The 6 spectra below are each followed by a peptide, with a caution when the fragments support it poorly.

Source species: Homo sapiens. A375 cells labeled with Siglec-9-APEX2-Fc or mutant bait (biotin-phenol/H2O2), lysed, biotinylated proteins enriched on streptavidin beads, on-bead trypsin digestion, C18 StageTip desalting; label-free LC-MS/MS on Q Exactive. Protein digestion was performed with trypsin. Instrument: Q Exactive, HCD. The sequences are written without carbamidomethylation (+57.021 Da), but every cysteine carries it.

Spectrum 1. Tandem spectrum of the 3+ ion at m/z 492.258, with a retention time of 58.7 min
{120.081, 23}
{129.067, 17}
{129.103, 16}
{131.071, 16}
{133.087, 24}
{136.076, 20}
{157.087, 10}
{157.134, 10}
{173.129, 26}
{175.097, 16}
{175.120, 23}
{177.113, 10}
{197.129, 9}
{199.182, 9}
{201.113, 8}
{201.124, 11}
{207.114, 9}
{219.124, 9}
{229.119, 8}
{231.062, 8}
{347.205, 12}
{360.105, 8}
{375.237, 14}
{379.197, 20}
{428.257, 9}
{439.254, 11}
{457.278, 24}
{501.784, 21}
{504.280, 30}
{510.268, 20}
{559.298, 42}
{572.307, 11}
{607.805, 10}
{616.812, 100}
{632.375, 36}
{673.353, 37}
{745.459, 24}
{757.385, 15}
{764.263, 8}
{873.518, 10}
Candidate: DDQELQITDRIK at M+1, 0.85
Peak labels:
- y5, 632.38
- y6, 745.46
- y1-H2O, 129.10
- y7, 873.52
- y7-H2O 2+, 428.26
- b2, 231.06

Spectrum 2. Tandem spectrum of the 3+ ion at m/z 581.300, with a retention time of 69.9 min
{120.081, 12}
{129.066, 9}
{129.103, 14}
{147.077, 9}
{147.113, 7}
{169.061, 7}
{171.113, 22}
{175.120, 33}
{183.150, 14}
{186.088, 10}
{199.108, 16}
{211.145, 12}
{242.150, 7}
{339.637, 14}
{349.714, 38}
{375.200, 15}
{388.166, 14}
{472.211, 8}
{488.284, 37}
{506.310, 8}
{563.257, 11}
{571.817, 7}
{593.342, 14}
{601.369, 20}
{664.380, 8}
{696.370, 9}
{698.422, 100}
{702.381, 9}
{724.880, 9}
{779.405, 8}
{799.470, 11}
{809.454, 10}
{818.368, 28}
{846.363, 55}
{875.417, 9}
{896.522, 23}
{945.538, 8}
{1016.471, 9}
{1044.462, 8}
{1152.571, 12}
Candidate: SSTGPEPPAPTPLLAER and a sodium ion in place of a proton (+21.982 Da), position not fixed by the fragments, 0.40
Peak labels:
- y6, 698.42
- b9, 846.36
- y6 2+, 349.71
- y4, 488.28
- y1, 175.12
- a9, 818.37
- y8, 896.52
- internal PT-CO, 171.11
- y5, 601.37
- internal PT, 199.11
- y3, 375.20
- internal PL-CO, 183.15
- internal PL, 211.15
- y7, 799.47
- y14-H2O 2+, 724.88
- a11, 1016.47
- a2, 147.08
- y13-H2O 2+, 696.37
- b11, 1044.46

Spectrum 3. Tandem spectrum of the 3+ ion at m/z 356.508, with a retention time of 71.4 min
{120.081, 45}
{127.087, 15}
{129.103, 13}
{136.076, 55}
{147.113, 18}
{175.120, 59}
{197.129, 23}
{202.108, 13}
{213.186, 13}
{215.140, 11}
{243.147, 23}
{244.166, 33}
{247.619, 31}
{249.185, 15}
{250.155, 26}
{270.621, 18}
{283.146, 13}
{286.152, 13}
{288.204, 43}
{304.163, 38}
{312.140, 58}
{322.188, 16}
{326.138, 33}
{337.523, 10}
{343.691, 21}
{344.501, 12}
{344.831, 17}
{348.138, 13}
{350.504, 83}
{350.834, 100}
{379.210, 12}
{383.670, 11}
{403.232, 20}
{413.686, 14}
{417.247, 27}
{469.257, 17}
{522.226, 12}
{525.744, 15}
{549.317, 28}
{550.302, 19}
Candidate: QLLEELER + a calcium ion in place of two protons (+37.947 Da) (site open), 0.90
Peak labels:
- parent-NH3 3+, 350.83
- parent-H2O 3+, 350.50
- y1, 175.12
- y2, 304.16
- y3, 417.25
- y6 2+, 413.69
- y5-H2O 2+, 348.14
- y2-H2O, 286.15
- b4, 522.23

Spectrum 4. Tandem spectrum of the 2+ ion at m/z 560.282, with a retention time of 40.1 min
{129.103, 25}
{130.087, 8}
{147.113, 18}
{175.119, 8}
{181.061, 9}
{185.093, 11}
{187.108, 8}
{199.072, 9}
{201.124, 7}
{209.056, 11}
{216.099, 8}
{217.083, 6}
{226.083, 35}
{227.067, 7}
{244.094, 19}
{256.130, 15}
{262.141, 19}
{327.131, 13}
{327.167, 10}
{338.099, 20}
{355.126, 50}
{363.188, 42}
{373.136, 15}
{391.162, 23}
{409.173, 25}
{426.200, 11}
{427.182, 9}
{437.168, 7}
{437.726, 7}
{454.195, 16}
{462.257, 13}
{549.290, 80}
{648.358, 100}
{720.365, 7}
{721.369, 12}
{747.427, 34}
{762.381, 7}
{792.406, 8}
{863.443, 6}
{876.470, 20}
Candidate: ENEKQKSEK, 0.20; or NEVLDRW[Dioxidation]R, 0.15
The evidence is split between these peptides.
Peak labels (top candidate):
- b3-H2O, 355.13
- y3, 363.19
- b2-H2O, 226.08
- y1-H2O, 129.10
- b2, 244.09
- y1, 147.11
- b3, 373.14
- a2, 216.10
- y1-NH3, 130.09
- b2-NH3, 227.07

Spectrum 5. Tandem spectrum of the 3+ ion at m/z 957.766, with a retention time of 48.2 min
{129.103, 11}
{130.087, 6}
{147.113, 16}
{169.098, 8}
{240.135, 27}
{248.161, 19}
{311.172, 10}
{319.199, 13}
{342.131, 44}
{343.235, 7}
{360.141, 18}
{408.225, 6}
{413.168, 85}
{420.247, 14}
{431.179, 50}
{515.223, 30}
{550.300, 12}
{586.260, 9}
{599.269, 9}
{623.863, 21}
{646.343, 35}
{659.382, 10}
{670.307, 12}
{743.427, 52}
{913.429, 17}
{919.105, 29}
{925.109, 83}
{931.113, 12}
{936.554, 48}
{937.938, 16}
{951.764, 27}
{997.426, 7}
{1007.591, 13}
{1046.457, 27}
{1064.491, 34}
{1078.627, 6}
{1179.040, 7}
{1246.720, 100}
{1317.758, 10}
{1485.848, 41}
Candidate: RGEGDAPFSEPGTTSTQRPSS[Phospho]PETATK, 0.80; or RGEGDAPFSEPGTTSTQRPS[Phospho]SPETATK, 0.10
Too few site-determining ions to place the modification firmly.
Peak labels (top candidate):
- parent-H3PO4 3+, 925.11
- y6, 646.34
- b21-H3PO4 2+, 1064.49
- b5, 515.22
- parent-H2O 3+, 951.76
- b10, 1046.46
- y2, 248.16
- y17 2+, 913.43
- b18 2+, 937.94
- y1, 147.11
- y4, 420.25
- y3, 319.20
- y1-H2O, 129.10
- b6, 586.26
- y22 2+, 1179.04
- y9, 997.43
- y1-NH3, 130.09

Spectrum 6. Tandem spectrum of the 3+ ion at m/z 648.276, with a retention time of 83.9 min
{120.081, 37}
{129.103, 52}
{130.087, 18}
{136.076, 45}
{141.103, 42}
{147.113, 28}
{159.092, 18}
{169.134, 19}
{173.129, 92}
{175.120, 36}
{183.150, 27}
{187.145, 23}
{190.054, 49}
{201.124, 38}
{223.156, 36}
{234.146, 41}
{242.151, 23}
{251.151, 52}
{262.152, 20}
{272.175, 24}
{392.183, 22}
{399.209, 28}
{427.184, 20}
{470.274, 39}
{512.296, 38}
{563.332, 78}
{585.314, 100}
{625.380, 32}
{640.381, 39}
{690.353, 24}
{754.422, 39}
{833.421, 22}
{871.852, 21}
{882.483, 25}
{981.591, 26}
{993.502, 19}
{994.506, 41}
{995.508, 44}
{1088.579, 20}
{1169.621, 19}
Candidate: SLDDDLDGVPLDATEDSK plus a calcium ion in place of two protons (+37.947 Da), site not determined, 0.40
Peak labels:
- a2, 173.13
- y1-H2O, 129.10
- y2, 234.15
- b2, 201.12
- y1, 147.11
- y16 2+, 871.85
- y1-NH3, 130.09